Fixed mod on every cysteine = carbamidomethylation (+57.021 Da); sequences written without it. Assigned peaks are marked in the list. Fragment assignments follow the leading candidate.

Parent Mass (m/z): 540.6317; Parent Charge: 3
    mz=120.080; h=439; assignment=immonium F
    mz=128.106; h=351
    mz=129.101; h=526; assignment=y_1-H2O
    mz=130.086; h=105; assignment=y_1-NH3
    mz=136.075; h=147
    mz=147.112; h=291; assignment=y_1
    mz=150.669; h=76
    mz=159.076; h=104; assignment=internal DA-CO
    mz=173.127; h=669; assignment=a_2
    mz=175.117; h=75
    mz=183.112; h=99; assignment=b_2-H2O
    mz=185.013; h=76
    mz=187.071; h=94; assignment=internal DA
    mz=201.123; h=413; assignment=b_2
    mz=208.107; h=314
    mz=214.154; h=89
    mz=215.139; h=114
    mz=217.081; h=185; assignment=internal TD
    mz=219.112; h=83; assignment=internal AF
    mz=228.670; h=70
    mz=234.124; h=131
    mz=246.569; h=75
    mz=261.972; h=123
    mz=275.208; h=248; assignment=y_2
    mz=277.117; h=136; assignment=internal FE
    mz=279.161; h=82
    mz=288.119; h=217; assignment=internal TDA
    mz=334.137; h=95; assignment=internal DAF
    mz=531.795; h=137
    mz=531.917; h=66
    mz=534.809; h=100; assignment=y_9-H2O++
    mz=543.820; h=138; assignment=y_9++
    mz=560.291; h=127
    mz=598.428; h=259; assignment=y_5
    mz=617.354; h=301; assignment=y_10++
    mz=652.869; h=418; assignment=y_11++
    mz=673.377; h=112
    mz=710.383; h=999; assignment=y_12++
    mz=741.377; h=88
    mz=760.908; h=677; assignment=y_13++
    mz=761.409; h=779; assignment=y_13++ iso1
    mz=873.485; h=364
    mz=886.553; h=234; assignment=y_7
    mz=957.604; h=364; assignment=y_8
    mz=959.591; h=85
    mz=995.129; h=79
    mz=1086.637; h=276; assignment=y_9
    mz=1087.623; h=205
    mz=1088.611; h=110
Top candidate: VTDAFEACKPLLKK
Confidence: high
Calculated monoisotopic mass: 1618.8753 Da
Error: -1.2 ppm
Matched intensity: 73%
Protein match: Guanyl-specific ribonuclease pgl-3 (pgl-3, G5EBV6)
Species: Caenorhabditis elegans
Peptide ends: one end was not made by the enzyme

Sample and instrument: Sample: Caenorhabditis elegans. Sample details: material: embryos; treatment: heat stress (26 °C); extract: GFP-Trap immunoprecipitation. The proteins were cleaved with trypsin. These are HCD spectra acquired on Orbitrap Exploris 480.